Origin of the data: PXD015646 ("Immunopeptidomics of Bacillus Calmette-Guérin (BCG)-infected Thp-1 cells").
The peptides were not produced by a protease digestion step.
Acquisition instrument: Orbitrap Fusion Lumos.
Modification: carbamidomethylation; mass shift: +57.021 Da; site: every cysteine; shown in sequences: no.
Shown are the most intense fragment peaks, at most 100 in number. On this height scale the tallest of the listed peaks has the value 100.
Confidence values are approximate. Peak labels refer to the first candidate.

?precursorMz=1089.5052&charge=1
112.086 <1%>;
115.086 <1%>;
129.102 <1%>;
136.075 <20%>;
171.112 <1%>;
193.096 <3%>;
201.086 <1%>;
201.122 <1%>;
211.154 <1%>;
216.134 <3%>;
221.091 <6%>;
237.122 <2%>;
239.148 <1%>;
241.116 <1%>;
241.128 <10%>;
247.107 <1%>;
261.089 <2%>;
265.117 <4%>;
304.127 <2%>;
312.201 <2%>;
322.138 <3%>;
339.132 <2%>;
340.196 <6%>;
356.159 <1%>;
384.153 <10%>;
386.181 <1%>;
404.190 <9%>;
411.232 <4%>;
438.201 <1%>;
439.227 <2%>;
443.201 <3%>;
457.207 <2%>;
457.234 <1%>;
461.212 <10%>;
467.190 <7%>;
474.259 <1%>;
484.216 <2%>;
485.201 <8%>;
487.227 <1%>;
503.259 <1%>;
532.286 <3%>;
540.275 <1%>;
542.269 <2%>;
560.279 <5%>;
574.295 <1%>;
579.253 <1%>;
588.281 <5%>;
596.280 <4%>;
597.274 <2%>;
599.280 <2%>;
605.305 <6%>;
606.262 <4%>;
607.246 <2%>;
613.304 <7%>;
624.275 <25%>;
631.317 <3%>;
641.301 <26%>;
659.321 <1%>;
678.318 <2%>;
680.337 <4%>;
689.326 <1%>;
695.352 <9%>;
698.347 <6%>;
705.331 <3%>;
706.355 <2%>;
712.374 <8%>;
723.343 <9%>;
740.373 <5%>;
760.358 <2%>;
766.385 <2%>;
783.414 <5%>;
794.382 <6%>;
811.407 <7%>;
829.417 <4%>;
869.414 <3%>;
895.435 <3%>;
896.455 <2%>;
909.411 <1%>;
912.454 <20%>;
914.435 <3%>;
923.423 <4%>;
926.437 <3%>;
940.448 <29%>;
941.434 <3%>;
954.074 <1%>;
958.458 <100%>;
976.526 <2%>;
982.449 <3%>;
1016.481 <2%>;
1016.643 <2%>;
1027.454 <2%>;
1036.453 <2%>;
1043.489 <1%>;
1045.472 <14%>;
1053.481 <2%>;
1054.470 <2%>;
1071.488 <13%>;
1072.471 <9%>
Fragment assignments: 605.31 is y(5), 706.36 is y(6) +T, 869.41 is y(7) +Y, 926.44 is y(8) +G, 221.09 is b(2) +YG, 384.15 is b(3) +Y, 485.20 is b(4) +T, 641.30 is b(5) +R, 740.37 is b(6) +V, 811.41 is b(7) +A, 940.45 is b(8) +E, 261.09 is y(2)-H2O, 588.28 is y(5)-NH3, 689.33 is y(6)-NH3, 909.41 is y(8)-NH3, 467.19 is b(4)-H2O, 624.28 is b(5)-NH3, 723.34 is b(6)-NH3, 794.38 is b(7)-NH3, 923.42 is b(8)-NH3, 193.10 is a(2), 356.16 is a(3), 457.21 is a(4), 613.30 is a(5), 712.37 is a(6), 783.41 is a(7), 912.45 is a(8), 1071.49 is prec-H2O, 1072.47 is prec-NH3, 304.13 is int. GYT-H2O, 322.14 is int. GYT, 112.09 is immonium R-NH3, 136.08 is immonium Y
Candidates, best first:
- YGYTRVAEM - 99%
Modifications: none | Calculated mass: 1088.4961 Da | Bond coverage: 8 of 8 | Protein: Matrix metalloproteinase-9 (MMP9, P14780) | Position in protein: 52-60 | Observed mass: 1088.498 Da | Residues the ladder does not order: none